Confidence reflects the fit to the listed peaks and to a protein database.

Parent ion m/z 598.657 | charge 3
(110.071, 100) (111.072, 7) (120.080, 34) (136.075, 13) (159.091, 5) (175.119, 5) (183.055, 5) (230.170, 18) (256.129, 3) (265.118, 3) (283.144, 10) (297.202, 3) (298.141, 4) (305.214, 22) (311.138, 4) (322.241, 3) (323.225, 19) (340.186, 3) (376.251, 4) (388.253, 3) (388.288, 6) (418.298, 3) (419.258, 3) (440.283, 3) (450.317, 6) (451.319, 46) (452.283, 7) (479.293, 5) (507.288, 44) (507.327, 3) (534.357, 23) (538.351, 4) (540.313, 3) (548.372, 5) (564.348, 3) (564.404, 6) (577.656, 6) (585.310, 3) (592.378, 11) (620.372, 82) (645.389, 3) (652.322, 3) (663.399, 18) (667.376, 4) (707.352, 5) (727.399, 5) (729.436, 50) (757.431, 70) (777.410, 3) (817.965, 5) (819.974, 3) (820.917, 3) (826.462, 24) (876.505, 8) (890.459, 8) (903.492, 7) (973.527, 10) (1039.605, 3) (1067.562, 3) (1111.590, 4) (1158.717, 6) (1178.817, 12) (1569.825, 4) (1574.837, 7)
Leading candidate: [+304.2071]-W[+15.9949]LHFYEM[+15.9949]K[+304.2071] (confidence 90%)
Chemical formula: C73[13C]14H126N14[15N]4O20S
Monoisotopic mass: 1792.9468 Da
Cleavages seen: 6 of 7
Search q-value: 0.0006
Measured neutral mass: 1792.949 Da
Order taken from the database: E6-M7
Fragment matches: Imm-H (110.071) | Imm-F (120.080) | Imm-Y (136.075) | Imm-W (159.091) | int FY-CO (283.144) | cleaved tag (305.214) | int FY (311.138) | y1 (451.319) | a1 (479.293) | b1 (507.288) | y2-CH4SO (534.357) | a2 (592.378) | b2 (620.372) | y3-CH4SO (663.399) | y3 (727.399) | a3 (729.436) | b3 (757.431) | y4-CH4SO (826.462) | y4 (890.459) | y5-CH4SO (973.527) | b5 (1067.562)

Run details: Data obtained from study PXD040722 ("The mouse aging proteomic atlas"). This sample is of Mus musculus origin. Experimental condition: strain: C57BL/6J; genotype: wild type; mixed in run: ages 6, 15, 24 and 30 months. Cleavage enzyme: trypsin. Tandem mass spectra were obtained on Orbitrap Fusion Lumos.